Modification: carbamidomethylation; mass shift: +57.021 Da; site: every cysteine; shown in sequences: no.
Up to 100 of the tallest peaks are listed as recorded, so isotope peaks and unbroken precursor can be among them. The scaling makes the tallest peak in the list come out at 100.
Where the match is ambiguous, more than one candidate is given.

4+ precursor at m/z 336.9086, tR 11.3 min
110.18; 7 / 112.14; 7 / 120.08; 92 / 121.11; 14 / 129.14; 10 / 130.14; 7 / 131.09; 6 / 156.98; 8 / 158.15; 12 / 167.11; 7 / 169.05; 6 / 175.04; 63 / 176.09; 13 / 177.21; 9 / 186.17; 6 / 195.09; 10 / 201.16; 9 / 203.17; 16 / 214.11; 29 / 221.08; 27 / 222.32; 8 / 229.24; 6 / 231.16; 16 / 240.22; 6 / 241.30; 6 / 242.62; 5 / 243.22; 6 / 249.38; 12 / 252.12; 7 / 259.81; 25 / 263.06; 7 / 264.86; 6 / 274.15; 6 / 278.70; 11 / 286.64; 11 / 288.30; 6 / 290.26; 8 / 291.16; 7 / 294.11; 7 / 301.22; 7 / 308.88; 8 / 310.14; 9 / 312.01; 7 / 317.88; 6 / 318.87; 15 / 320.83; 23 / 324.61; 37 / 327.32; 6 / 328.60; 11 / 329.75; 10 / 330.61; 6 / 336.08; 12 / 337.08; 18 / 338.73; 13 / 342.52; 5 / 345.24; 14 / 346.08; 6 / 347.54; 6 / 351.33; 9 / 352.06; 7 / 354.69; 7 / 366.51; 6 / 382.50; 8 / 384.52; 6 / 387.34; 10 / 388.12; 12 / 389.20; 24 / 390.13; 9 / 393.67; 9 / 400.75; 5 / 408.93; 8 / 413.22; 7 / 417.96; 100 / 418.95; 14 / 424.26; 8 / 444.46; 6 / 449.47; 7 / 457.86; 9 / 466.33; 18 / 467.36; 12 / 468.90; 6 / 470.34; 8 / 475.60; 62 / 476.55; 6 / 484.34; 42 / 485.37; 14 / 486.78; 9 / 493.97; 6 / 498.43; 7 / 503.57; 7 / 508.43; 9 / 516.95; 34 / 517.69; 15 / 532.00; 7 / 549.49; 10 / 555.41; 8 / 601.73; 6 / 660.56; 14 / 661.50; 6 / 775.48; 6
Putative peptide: TFM[Oxidation]DGHRPPDR
Reliability: confident, 99%
Chemical formula: C56H85N19O18S | Calculated mass: 1343.6041 Da | Mass error: +0.9 ppm | Share of listed intensity explained: 38% | Backbone bonds with an ion: 8 of 10 | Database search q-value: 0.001 | Source protein: D-glycerate dehydrogenase (BK022_06510, A0A1S1P7U0)
What each peak is: H immonium at 110.18 | F immonium at 120.08 | y1 at 175.04 | a2 at 221.08 | b2-H2O at 231.16 | y2 at 290.26 | y5²⁺ at 320.83 | y3 at 387.34 | y6²⁺ at 389.20 | y7²⁺ at 417.96 | y4-H2O or y8-H2O²⁺ at 466.33 | y8²⁺ at 475.60 | y4 at 484.34 | y4 13C at 485.37

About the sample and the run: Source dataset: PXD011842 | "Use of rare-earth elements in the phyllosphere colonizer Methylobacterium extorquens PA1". Sample source (organism): Methylorubrum extorquens PA1. Conditions of this sample: strain: PA1; material: bacterial cells. Cleavage enzyme: trypsin. Precursors were fragmented using HCD; instrument: Orbitrap Fusion. Fragment masses are of low resolution, good to about 0.5 m/z.